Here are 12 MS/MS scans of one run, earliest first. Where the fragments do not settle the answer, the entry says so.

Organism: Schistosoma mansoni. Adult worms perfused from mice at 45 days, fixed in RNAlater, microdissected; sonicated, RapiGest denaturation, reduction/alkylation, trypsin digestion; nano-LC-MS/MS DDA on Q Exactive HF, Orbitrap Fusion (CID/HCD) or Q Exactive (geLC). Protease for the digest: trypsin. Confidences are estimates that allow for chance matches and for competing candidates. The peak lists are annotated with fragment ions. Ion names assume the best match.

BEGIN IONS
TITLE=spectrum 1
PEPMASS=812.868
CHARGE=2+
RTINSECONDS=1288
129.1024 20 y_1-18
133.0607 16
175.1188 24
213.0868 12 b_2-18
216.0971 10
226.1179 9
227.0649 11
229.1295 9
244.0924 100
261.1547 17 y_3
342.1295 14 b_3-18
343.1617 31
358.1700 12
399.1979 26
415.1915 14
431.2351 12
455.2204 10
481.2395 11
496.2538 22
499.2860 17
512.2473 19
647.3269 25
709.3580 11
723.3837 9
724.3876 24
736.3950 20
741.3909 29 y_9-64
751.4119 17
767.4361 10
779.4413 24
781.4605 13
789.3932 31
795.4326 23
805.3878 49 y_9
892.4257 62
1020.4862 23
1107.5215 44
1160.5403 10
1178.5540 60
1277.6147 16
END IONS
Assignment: ETEMSNKPTAGAM[+15.9949]GGK
Confidence in the match: toss-up, 50%
Competing matches: ETEM[+15.9949]SNKPTAGAMGGK, long shot, 10%; something else, toss-up, 40%
These differ only in where the modification sits.
Neutral mass: 1623.721 Da

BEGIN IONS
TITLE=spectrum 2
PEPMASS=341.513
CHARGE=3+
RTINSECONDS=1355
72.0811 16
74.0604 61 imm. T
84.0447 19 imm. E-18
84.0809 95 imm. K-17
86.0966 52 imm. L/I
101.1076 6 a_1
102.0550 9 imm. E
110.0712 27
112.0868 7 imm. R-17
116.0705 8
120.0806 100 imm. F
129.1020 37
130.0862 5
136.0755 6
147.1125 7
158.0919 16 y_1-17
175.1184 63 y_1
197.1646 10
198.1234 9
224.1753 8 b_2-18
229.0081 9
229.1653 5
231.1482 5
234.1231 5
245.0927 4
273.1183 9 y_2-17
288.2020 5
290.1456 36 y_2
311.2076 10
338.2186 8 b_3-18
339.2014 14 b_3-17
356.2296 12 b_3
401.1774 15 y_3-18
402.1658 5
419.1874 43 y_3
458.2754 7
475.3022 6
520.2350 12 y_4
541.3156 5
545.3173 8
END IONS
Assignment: KINFTEDR
Confidence in the match: near certain, 99%
Competing matches: n/a
Monoisotopic mass: 1021.5193 Da
Bond coverage: 5 of 7
Taxon: Schistosoma mansoni
Neutral mass: 1021.517 Da

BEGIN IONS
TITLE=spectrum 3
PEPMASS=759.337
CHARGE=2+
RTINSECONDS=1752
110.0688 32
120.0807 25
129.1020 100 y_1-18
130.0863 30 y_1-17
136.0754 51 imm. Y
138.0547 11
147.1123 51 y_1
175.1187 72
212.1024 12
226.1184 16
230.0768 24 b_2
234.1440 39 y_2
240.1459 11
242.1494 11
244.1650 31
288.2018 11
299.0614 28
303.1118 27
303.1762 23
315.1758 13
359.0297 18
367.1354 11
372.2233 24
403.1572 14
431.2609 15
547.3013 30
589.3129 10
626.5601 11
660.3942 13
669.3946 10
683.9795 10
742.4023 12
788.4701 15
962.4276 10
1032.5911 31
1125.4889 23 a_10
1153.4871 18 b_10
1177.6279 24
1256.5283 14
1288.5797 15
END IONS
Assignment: NDGSAERPYYMSK
Confidence in the match: very likely, 90%
Competing matches: n/a
Monoisotopic mass: 1516.6616 Da
Bond coverage: 4 of 12
Taxon: Schistosoma mansoni
Neutral mass: 1516.659 Da

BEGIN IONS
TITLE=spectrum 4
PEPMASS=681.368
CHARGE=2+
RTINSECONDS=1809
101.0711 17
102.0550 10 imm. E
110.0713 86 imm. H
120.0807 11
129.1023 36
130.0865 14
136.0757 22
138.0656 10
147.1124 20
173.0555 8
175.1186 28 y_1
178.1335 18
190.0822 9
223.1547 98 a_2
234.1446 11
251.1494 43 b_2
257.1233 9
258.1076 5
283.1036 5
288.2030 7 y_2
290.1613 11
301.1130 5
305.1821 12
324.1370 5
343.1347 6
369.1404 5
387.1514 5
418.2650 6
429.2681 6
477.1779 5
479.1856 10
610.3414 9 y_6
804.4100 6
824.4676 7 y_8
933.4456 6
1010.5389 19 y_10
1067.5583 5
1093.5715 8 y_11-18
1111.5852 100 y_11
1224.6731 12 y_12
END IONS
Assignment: HITGETLGGHAIR
Confidence in the match: near certain, 99%
Competing matches: n/a
Monoisotopic mass: 1360.7211 Da
Bond coverage: 7 of 12
Taxon: Schistosoma mansoni
Neutral mass: 1360.721 Da

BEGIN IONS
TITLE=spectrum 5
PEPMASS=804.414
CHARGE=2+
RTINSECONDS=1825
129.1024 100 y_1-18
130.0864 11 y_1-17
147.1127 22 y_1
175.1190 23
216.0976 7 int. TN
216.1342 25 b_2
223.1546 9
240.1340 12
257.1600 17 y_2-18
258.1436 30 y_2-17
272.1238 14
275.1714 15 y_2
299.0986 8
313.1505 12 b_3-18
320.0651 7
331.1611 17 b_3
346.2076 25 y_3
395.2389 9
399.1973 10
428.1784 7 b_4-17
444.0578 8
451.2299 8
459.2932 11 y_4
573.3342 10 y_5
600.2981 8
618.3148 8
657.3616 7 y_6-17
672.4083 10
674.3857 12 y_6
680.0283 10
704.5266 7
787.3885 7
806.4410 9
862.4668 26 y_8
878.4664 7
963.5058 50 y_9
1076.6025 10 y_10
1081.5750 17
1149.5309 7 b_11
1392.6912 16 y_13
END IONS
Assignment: SKDNSLTSTTNLAQK
Confidence in the match: near certain, 99%
Competing matches: n/a
Monoisotopic mass: 1606.8162 Da
Bond coverage: 11 of 14
Taxon: Schistosoma mansoni
Neutral mass: 1606.813 Da

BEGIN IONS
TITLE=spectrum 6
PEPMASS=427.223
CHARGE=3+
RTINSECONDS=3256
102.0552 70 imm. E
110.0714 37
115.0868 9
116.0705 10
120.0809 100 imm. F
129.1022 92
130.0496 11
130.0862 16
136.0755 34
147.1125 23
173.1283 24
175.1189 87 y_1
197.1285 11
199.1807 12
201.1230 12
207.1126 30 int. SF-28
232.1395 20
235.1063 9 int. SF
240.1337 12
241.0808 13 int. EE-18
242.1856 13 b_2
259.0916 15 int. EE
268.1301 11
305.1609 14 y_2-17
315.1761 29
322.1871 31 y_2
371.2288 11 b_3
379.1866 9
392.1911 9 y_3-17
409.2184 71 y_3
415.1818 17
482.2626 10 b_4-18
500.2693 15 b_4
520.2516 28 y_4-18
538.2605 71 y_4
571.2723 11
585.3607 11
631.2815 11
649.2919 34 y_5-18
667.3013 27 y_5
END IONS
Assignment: LKEELEESFR
Confidence in the match: near certain, 99%
Competing matches: n/a
Monoisotopic mass: 1278.6456 Da
Bond coverage: 8 of 9
Taxon: Schistosoma mansoni
Neutral mass: 1278.647 Da

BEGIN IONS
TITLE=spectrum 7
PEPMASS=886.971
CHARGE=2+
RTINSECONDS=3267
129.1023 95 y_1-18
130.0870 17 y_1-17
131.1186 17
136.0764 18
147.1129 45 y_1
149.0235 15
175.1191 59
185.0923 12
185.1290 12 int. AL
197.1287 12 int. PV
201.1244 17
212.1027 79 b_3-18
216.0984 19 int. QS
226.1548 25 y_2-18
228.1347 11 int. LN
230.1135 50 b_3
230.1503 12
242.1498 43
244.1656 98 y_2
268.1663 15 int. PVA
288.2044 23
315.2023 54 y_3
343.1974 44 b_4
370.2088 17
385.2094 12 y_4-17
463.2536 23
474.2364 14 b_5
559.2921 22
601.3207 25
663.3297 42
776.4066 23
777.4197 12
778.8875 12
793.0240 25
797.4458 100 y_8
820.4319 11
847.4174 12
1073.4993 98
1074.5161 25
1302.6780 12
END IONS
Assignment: ASALMLNM[+15.9949]KPVAQSAPK
Confidence in the match: near certain, 98%
Competing matches: n/a
Monoisotopic mass: 1771.9325 Da
Bond coverage: 7 of 16
Taxon: Schistosoma mansoni
Neutral mass: 1771.927 Da

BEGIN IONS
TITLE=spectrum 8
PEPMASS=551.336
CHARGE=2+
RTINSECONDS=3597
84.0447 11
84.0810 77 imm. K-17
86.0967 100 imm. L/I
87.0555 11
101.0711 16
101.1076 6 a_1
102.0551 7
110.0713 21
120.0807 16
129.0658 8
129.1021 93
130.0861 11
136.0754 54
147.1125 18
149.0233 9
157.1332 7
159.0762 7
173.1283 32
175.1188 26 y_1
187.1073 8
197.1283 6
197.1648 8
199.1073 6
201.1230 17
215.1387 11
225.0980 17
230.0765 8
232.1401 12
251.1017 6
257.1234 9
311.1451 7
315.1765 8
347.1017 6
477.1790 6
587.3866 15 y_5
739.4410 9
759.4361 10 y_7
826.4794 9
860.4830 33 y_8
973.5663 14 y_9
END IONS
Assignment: KLTGDLVSLR
Confidence in the match: near certain, 99%
Competing matches: n/a
Monoisotopic mass: 1100.6554 Da
Bond coverage: 5 of 9
Taxon: Schistosoma mansoni
Neutral mass: 1100.657 Da

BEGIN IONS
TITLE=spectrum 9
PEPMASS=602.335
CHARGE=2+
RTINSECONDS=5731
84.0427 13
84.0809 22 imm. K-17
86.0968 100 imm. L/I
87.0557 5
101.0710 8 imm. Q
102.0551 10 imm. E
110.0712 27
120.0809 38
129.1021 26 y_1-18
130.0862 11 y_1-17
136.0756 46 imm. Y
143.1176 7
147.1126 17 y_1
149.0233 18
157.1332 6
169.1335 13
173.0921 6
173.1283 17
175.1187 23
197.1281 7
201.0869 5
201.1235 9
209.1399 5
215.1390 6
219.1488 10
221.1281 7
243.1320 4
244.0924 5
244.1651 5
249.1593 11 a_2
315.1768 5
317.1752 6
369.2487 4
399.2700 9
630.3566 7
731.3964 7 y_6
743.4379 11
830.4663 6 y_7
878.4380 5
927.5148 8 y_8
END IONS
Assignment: LYPVDQLEVK
Confidence in the match: very likely, 90%
Competing matches: n/a
Monoisotopic mass: 1202.6547 Da
Bond coverage: 4 of 9
Taxon: Schistosoma mansoni
Neutral mass: 1202.655 Da

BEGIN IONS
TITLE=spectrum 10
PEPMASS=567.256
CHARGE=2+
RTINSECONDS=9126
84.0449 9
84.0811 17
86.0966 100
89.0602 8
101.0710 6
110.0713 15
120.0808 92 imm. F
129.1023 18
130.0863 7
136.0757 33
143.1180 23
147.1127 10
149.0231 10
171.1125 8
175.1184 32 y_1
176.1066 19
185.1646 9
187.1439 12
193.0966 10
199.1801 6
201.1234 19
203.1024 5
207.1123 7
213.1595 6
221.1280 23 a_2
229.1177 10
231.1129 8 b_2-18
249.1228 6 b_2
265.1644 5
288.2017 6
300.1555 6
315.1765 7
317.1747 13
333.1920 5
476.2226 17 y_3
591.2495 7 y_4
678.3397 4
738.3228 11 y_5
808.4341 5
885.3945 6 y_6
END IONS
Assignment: FTFFDWDR
Confidence in the match: near certain, 99%
Competing matches: n/a
Monoisotopic mass: 1132.4978 Da
Bond coverage: 5 of 7
Neutral mass: 1132.497 Da

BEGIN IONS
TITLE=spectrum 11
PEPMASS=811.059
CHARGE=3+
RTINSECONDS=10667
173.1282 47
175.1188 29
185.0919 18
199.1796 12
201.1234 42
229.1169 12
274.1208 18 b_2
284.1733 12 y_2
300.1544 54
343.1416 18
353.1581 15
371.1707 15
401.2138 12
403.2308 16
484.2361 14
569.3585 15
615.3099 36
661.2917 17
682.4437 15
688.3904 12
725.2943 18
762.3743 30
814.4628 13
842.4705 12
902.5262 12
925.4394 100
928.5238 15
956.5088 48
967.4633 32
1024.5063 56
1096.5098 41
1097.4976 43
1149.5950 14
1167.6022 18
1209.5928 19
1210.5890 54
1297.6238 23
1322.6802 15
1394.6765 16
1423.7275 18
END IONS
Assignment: LC[+57.0215]C[+57.0215]LPSLADVC[+57.0215]SEILDTSLHK
Confidence in the match: toss-up, 60%
Competing matches: something else, toss-up, 40%
Neutral mass: 2430.155 Da

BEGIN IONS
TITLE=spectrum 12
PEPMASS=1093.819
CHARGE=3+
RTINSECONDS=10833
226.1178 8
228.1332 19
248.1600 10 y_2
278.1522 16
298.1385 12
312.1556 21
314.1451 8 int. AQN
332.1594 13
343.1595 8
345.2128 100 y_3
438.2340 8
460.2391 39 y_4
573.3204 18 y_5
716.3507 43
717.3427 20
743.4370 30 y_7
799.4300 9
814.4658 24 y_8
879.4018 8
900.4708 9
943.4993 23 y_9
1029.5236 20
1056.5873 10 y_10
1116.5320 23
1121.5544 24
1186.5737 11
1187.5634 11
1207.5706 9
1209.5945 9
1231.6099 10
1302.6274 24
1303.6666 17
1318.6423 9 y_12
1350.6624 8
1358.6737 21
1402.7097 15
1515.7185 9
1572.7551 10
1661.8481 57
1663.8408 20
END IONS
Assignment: VMGMGQNM[+15.9949]GYDAQNDAYVDM[+15.9949]IEAGIIDPTK
Confidence in the match: long shot, 30%
Competing matches: VMGM[+15.9949]GQNMGYDAQNDAYVDM[+15.9949]IEAGIIDPTK, long shot, 30%; VM[+15.9949]GMGQNMGYDAQNDAYVDM[+15.9949]IEAGIIDPTK, long shot, 25%; something else, long shot, 15%
These differ only in where the modification sits.
Neutral mass: 3278.435 Da